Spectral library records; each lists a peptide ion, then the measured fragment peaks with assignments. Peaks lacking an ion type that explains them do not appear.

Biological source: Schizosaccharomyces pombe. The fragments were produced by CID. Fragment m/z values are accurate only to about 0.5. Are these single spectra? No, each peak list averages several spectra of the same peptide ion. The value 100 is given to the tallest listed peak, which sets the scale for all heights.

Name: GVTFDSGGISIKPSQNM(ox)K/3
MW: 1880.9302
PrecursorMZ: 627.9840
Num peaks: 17
387.20 5 b4-H2O
424.80 9 y7²⁺
524.90 10 y9²⁺
576.10 61 y16³⁺
601.00 39 y11-H2O²⁺
607.20 9 b6
609.30 9 y17³⁺
610.10 21 y11²⁺
638.50 6 y12²⁺
682.10 29 y13²⁺
720.40 18 y6
730.60 9 y14-H2O²⁺
739.60 72 y14²⁺
813.10 47 y15²⁺
834.30 5 b9
863.60 100 y16²⁺
1034.60 4 b11
Assignment confidence: 99%

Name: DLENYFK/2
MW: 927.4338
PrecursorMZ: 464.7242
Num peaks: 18
147.10 2 y1
201.10 31 a2
229.10 19 b2
294.30 6 y2
340.20 3 b3-H2O
358.20 3 b3
407.40 3 y6²⁺
455.70 38 precursor-H2O²⁺
571.30 26 y4
572.30 5 y4 M+1
635.30 3 b5
682.40 3 y5-H2O
683.40 4 y5-NH3
684.30 2 y5-NH3 M+1
700.40 100 y5
701.40 17 y5 M+1
764.40 3 b6-H2O
782.30 4 b6
Assignment confidence: 98%

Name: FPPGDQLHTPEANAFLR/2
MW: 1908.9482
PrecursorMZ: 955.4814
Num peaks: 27
324.20 26 b3-H2O
514.30 12 b5
691.20 46 y6
737.30 10 b7-H2O
738.20 19 b7-NH3
755.30 18 b7
833.70 100 y15²⁺
881.90 37 y16²⁺
892.30 36 b8
893.40 13 b8 M+1
917.40 70 y8
918.40 28 y8 M+1
946.20 10 precursor-H2O²⁺
993.40 46 b9
994.30 17 b9 M+1
1018.50 37 y9
1019.50 17 y9 M+1
1137.40 8 y10-H2O
1155.40 38 y10
1156.60 14 y10 M+1
1268.60 11 y11
1396.60 18 y12
1397.60 12 y12 M+1
1568.60 33 y14
1569.50 24 y14 M+1
1665.60 27 y15
1666.70 23 y15 M+1
Assignment confidence: 99%

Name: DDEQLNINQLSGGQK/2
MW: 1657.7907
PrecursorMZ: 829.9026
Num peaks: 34
332.30 8 y3
389.20 20 y4
458.30 7 y5-H2O
476.30 40 y5
488.30 8 b4
571.20 7 y6-H2O
589.50 36 y6
601.20 35 b5
602.30 7 b5 M+1
650.40 18 y12²⁺
697.40 9 b6-H2O
698.30 19 b6-NH3
700.40 14 y7-NH3
715.40 22 b6
717.40 25 y7
810.40 13 b7-H2O
821.20 14 precursor-H2O²⁺
925.40 8 b8-NH3
944.50 47 y9
945.40 11 y9 M+1
1041.50 10 y10-NH3
1053.50 8 b9-NH3
1058.60 100 y10
1059.50 27 y10 M+1
1070.50 13 b9
1166.50 13 b10-NH3
1171.60 33 y11
1172.60 11 y11 M+1
1183.50 27 b10
1184.60 7 b10 M+1
1253.50 12 b11-NH3
1270.70 16 b11
1271.60 8 b11 M+1
1512.60 12 b14
Assignment confidence: 99%

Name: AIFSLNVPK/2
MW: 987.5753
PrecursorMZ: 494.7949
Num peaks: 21
157.20 7 a2
185.10 11 b2
226.20 3 y2-H2O
244.10 23 y2
332.30 4 b3
343.30 4 y3
402.90 30 y7²⁺
419.30 3 b4
457.30 10 y4
458.40 3 y4 M+1
485.90 35 precursor-H2O²⁺
532.40 3 b5
570.40 6 y5
646.40 3 b6
657.40 20 y6
658.50 4 y6 M+1
728.30 11 b7-NH3
745.40 20 b7
746.50 4 b7 M+1
804.50 100 y7
805.50 14 y7 M+1
Assignment confidence: 99%